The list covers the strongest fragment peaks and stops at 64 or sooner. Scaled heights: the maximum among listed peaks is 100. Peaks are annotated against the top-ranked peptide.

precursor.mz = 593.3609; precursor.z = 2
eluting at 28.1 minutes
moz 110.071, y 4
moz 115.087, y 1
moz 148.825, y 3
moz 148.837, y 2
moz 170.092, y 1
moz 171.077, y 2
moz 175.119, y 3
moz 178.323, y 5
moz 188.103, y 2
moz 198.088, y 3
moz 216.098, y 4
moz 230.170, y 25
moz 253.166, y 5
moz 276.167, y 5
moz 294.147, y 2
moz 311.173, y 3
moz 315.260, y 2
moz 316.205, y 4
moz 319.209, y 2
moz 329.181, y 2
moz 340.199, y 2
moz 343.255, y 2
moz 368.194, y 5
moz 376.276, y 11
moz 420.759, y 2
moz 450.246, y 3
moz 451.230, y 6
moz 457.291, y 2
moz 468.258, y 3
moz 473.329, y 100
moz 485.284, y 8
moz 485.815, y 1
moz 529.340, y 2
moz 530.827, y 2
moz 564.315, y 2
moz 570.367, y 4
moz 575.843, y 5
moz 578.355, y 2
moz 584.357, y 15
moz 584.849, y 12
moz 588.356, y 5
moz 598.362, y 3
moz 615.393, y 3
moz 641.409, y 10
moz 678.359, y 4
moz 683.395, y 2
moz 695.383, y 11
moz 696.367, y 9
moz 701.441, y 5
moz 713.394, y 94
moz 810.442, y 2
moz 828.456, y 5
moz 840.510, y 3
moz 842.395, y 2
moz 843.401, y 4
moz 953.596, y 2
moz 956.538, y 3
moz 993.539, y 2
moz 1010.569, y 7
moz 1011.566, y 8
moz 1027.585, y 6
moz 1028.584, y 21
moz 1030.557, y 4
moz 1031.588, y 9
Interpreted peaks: 376.28: y1 +K(+229.16) | 473.33: y2 +P | 588.36: y3 +D | 701.44: y4 +L | 485.82: y6 2+ +LR | 216.10: b2 +QS | 329.18: b3 +L | 485.28: b4 +R | 598.36: b5 +L | 713.39: b6 +D | 810.44: b7 +P | 840.51: y5-NH3 | 420.76: y5-NH3 2+ | 953.60: y6-NH3 | 198.09: b2-H2O | 311.17: b3-H2O | 468.26: b4-NH3 | 695.38: b6-H2O | 696.37: b6-NH3 | 188.10: a2 | 457.29: a4 | 584.36: precursor-H2O 2+ | 584.85: precursor-NH3 2+ | 230.17: cleaved tag
Best hit: QSLRLDPK(+229.16) - secure
Modified residues: a TMT 6/10/11-plex tag on K8
Molecular formula: C49[13C]4H93N14[15N]O15
Monoisotopic mass: 1184.7080 Da
Error: -0.6 ppm
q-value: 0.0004
Protein: Very-long-chain enoyl-CoA reductase (TECR, Q9NZ01)
Residues: 48-55
Measured neutral mass: 1184.707 Da
Residues whose order the peaks leave open: Q1-S2

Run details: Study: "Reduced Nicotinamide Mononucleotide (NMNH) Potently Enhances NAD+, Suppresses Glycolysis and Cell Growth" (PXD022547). Organism of origin: Homo sapiens. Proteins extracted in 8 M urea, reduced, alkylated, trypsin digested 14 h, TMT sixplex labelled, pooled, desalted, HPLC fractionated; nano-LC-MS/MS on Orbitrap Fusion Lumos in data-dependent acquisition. Sample details: material: cultured cells. The protein sample was treated with trypsin for digestion. The measurements used Orbitrap Fusion Lumos as the mass spectrometer and HCD for fragmentation.